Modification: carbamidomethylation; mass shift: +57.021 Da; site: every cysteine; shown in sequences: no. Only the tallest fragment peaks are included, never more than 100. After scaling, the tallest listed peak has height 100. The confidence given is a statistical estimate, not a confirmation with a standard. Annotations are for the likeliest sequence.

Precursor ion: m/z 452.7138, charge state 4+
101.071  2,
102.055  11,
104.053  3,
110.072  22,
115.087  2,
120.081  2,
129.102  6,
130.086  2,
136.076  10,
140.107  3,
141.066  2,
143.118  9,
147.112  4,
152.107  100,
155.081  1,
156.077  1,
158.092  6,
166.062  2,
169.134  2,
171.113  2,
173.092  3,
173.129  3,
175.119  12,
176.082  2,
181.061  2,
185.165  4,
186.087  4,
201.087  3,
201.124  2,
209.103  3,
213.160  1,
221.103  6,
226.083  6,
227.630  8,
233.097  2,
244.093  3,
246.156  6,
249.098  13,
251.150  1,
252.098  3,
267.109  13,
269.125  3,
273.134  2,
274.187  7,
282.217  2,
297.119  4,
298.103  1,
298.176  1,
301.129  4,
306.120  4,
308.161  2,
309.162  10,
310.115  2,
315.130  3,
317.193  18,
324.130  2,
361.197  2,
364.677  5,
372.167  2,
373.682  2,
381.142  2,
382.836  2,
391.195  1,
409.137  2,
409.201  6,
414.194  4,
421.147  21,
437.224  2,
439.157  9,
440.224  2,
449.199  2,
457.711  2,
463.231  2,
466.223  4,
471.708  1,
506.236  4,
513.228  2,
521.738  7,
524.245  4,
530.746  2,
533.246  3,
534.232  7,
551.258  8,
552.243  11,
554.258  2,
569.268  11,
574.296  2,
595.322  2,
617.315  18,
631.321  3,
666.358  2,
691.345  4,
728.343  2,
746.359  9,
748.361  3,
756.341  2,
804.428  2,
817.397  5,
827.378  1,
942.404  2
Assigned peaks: {"a1": 102.055, "immonium H": 110.072, "immonium Y": 136.076, "y1-NH3": 158.092, "internal-AE-CO": 173.092, "y1": 175.119, "internal-NA": 186.087, "internal-AE": 201.087, "internal-HA": 209.103, "internal-EN-H2O": 226.083, "y4²⁺": 227.630, "internal-EN": 244.093, "y2": 246.156, "b2-H2O": 249.098, "b2": 267.109, "y7³⁺": 273.134, "internal-ENA-H2O": 297.119, "internal-YH": 301.129, "b3-H2O": 306.120, "y5²⁺": 309.162, "internal-HGD": 310.115, "internal-ENA": 315.130, "y3": 317.193, "b3": 324.130, "y6-H2O²⁺": 364.677, "internal-YHA": 372.167, "y6²⁺": 373.682, "y7²⁺": 409.201, "b4-H2O": 421.147, "y4-NH3": 437.224, "b4": 439.157, "y8-NH3²⁺": 457.711, "y8²⁺": 466.223, "y9-H2O²⁺": 521.738, "a5": 524.245, "y9²⁺": 530.746, "b5-H2O": 534.232, "b5": 552.243, "y5": 617.315, "y6-H2O": 728.343, "y6": 746.359, "b6": 748.361, "y7": 817.397}
Peptide: EHGDLK(cr)ENAEYHAAR
ID confidence: near certain
Modified residues: crotonylation on K6 | Calculated monoisotopic mass: 1806.8285 Da | Precursor mass error: -1.3 ppm | Intensity explained: 53% | Organism: Escherichia coli | Neutral mass: 1806.826 Da | Order taken from the database: E1-H2

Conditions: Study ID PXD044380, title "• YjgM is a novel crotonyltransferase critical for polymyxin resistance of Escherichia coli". The sample originates from Escherichia coli. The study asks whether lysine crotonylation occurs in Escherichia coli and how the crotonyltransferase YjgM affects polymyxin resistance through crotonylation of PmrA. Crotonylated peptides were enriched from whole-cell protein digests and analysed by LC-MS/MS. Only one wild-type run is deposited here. Sample conditions: material: whole-cell protein; genotype: wild type; extract: crotonyl-lysine peptide enrichment. The protease used was trypsin. Instrument and fragmentation method: Q Exactive, HCD.